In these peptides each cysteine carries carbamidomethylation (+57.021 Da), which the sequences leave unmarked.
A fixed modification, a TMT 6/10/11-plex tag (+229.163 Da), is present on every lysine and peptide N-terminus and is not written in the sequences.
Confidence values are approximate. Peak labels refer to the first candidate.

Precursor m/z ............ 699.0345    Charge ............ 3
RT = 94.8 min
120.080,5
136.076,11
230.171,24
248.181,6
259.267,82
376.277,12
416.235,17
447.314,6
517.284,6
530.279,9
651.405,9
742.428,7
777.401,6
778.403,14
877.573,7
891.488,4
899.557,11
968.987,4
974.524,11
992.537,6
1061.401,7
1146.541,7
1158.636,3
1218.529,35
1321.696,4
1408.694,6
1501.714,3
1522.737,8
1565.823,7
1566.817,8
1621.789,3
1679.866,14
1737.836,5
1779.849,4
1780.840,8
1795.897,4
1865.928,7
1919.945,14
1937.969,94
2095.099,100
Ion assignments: 120.080 (immonium F); 136.076 (immonium Y); 230.171 (tag ion); 376.277 (y(1)); 416.235 (b(2)); 447.314 (y(2)); 530.279 (b(3)); 651.405 (y(4)); 877.573 (y(6)); 1158.636 (y(9)); 1218.529 (b(9)); 1321.696 (y(10)); 1501.714 (b(12)); 1565.823 (y(12)); 1566.817 (y(12)+i); 1679.866 (y(13)); 2095.099 (precursor)
Hits:
1. ADNPFYSGDLLGFAK + a sodium ion in place of a proton (+21.982 Da) (site open), probability 90%
Source protein: Spore coat protein F (cotF, P23261)
Taxon: Bacillus subtilis
Neutral mass: 2094.082 Da

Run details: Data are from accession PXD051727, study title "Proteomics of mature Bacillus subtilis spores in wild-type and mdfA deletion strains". Species sampled: Bacillus subtilis PY79. Spores lysed in 8 M urea, reduced with TCEP, alkylated with chloroacetamide, digested with LysC and trypsin, C18 desalted, TMT10plex labelled, high-pH reversed-phase fractionated into 8 fractions; nano-UPLC C18 with Orbitrap Fusion Lumos HCD data-dependent acquisition. Conditions of this sample: strain: PY79; material: mature spores; extract: high pH reversed-phase peptide fraction; fraction: 6. Protein digestion was performed with trypsin.